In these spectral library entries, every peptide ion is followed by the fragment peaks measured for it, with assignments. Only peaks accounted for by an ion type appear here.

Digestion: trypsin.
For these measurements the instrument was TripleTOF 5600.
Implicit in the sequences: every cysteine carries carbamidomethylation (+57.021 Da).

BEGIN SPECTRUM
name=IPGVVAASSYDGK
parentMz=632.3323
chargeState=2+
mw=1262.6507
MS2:
129.103(65) [y1-H2O]
136.074(121) [immonium Y]
147.116(49) [y1]
204.135(97) [y2]
211.143(49) [b2]
254.149(533) [int(PGV)]
268.169(97) [b3]
301.147(57) [y3-H2O]
319.160(121) [y3]
339.238(170) [a4]
367.235(105) [b4]
482.233(65) [y4]
569.251(138) [y5]
575.790(649) [y12(2+)]
623.328(89) [prec-H2O(2+)]
656.289(277) [y6]
727.326(451) [y7]
798.359(768) [y8]
897.432(999) [y9]
978.503(41) [y10-H2O]
979.487(70) [y10-NH3]
996.497(97) [y10]
1053.522(569) [y11]
1150.580(259) [y12]
END SPECTRUM
Estimated probability: 0.99

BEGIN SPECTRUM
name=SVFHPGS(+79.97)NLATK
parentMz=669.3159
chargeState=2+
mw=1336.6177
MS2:
110.072(539) [immonium H]
120.083(183) [immonium F]
129.102(120) [y1-H2O]
147.112(85) [y1]
159.112(85) [a2]
248.161(226) [y2]
319.194(134) [y3]
434.205(71) [y8(2+)]
443.238(296) [a4]
471.235(418) [b4]
502.737(205) [y9(2+)]
576.256(113) [y10(2+)]
620.326(980) [prec-H3PO4(2+)]
625.320(107) [b6]
660.303(127) [prec-H2O(2+)]
672.367(134) [y7-H3PO4]
713.322(106) [y6]
769.427(999) [y8-H3PO4]
808.387(247) [b8-H3PO4]
867.400(715) [y8]
906.354(63) [b8]
986.427(63) [y9-H2O]
1004.466(106) [y9]
1090.465(92) [b10]
1151.511(44) [y10]
1173.494(71) [b11-H2O]
END SPECTRUM
Estimated probability: 0.99

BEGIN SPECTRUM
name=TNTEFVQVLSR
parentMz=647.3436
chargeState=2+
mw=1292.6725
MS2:
175.117(107) [y1]
216.096(286) [b2]
231.096(178) [int(TE)]
262.145(143) [y2]
375.236(143) [y3]
428.179(178) [b4-H2O]
446.185(143) [b4]
602.351(321) [y5]
638.334(143) [prec-H2O(2+)]
664.320(107) [a6]
692.334(143) [b6]
701.431(403) [y6]
848.492(999) [y7]
919.443(143) [b8]
959.523(107) [y8-H2O]
977.545(500) [y8]
1078.594(678) [y9]
END SPECTRUM
Estimated probability: 0.99

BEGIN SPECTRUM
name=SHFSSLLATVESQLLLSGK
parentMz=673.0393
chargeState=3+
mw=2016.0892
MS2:
110.073(61) [immonium H]
120.081(62) [immonium F]
225.098(332) [b2]
291.168(612) [y3]
330.169(76) [int(TVE)]
372.168(246) [b3]
386.699(61) [b7(2+)]
404.249(506) [y4]
463.735(158) [b9-H2O(2+)]
517.336(369) [y5]
528.219(105) [b5-H2O]
546.233(71) [b5]
630.315(90) [b12(2+)]
630.418(217) [y6]
641.305(492) [b6-H2O]
659.311(411) [b6]
758.490(218) [y7]
772.392(326) [b7]
807.438(118) [b15(2+)]
843.441(544) [b8]
845.518(710) [y8]
863.975(57) [b16(2+)]
926.481(299) [b9-H2O]
944.488(199) [b9]
974.558(999) [y9]
1025.548(162) [b10-H2O]
1073.626(218) [y10]
1174.647(103) [y11]
2017.110(76) [prec]
END SPECTRUM
Estimated probability: 0.99

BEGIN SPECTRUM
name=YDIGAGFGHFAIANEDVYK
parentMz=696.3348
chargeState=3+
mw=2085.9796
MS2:
110.073(139) [immonium H]
120.080(77) [immonium F]
130.085(58) [y1-NH3]
136.076(580) [immonium Y]
147.113(95) [y1]
186.087(36) [int(AN)]
244.093(80) [int(NE)]
251.103(328) [a2]
279.098(795) [b2]
286.139(51) [int(DIG)]
310.177(284) [y2]
342.157(160) [int(FGH)]
359.118(80) [int(NED)]
364.187(62) [a3]
392.184(85) [b3]
399.179(77) [int(GFGH)]
409.245(117) [y3]
413.194(61) [int(GHFA)]
520.236(88) [b5]
524.272(81) [y4]
653.321(89) [y5]
682.339(62) [y12(2+)]
767.357(157) [y6]
838.400(382) [y7]
951.482(307) [y8]
1022.511(359) [y9]
1136.518(85) [b11]
1169.591(347) [y10]
1306.644(45) [y11]
1363.662(73) [y12]
1567.747(259) [y14]
1638.801(138) [y15]
1695.818(999) [y16]
1808.904(678) [y17]
1923.936(303) [y18]
2086.984(817) [prec]
END SPECTRUM
Estimated probability: 0.99